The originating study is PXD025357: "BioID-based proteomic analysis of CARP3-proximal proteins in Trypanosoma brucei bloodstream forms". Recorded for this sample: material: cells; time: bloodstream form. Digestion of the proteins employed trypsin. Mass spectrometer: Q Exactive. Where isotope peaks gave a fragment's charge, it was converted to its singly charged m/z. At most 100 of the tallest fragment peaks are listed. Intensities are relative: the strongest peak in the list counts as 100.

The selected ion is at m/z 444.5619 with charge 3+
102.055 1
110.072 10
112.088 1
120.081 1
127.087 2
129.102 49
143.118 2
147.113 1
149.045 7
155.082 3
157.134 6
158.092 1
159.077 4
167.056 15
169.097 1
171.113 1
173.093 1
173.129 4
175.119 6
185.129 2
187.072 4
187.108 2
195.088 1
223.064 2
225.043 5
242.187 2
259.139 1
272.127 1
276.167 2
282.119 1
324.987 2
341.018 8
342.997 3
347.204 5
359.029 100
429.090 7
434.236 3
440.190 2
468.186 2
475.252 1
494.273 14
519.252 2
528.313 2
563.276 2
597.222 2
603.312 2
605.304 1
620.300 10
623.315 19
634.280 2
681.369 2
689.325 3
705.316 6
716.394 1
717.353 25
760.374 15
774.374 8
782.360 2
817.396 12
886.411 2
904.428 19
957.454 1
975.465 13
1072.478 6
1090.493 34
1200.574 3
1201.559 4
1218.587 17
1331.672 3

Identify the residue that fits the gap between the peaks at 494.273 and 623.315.
They sit 129.042 apart, and that matches glutamate (E) (residue mass 129.043).

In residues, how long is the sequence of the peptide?
Residues: 12.

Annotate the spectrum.
175.119 is y1 | 276.167 is y2 | 347.204 is y3 | 494.273 is y4 | 623.315 is y5 | 760.374 is y6 | 817.396 is y7 | 904.428 is y8 | 975.465 is y9 | 1090.493 is y10 | 1218.587 is y11 | 242.187 is b2 | 158.092 is y1-NH3 | 259.139 is y2-NH3 | 605.304 is y5-H2O | 886.411 is y8-H2O | 957.454 is y9-H2O | 1072.478 is y10-H2O | 1200.574 is y11-H2O | 1201.559 is y11-NH3 | 1331.672 is p | 282.119 is internal-SGH | 102.055 is imm(E) | 110.072 is imm(H) | 112.088 is imm(R-NH3) | 120.081 is imm(F)

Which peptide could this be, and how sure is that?
LKDASGHEFATR [99%]